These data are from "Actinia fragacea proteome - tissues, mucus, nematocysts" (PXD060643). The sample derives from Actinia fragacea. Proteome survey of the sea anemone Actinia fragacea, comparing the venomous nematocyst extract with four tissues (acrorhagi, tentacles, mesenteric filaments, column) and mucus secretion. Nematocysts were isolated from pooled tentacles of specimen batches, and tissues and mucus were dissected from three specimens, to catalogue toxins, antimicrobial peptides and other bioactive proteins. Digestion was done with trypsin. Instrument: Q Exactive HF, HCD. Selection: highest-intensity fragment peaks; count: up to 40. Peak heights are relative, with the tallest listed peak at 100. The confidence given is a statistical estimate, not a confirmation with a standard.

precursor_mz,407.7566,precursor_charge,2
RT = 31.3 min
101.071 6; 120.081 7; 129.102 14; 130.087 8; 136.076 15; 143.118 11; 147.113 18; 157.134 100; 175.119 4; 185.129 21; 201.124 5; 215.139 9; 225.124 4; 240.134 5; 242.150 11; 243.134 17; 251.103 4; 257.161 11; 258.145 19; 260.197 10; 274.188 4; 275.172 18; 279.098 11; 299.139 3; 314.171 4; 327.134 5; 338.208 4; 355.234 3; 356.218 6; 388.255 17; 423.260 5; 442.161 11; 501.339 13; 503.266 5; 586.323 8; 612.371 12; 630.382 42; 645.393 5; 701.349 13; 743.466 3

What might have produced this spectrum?
AIELLQK
Confidence: very strong

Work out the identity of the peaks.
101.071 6 [imm(Q)]; 120.081 7 [unassigned]; 129.102 14 [y1-H2O]; 130.087 8 [y1-NH3]; 136.076 15 [unassigned]; 143.118 11 [unassigned]; 147.113 18 [y1]; 157.134 100 [a2]; 175.119 4 [unassigned]; 185.129 21 [b2]; 201.124 5 [unassigned]; 215.139 9 [int. IE-CO]; 225.124 4 [int. IE-H2O]; 240.134 5 [unassigned]; 242.150 11 [int. LQ]; 243.134 17 [int. IE]; 251.103 4 [unassigned]; 257.161 11 [y2-H2O]; 258.145 19 [y2-NH3]; 260.197 10 [unassigned]; 274.188 4 [unassigned]; 275.172 18 [y2]; 279.098 11 [unassigned]; 299.139 3 [unassigned]; 314.171 4 [b3]; 327.134 5 [unassigned]; 338.208 4 [int. IEL-H2O]; 355.234 3 [int. LLQ]; 356.218 6 [int. IEL]; 388.255 17 [y3]; 423.260 5 [unassigned]; 442.161 11 [unassigned]; 501.339 13 [y4]; 503.266 5 [unassigned]; 586.323 8 [unassigned]; 612.371 12 [y5-H2O]; 630.382 42 [y5]; 645.393 5 [unassigned]; 701.349 13 [unassigned]; 743.466 3 [y6]

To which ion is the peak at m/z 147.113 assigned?
m/z 147.113 is labelled y1, which refers to the last residue (K), charge 1+.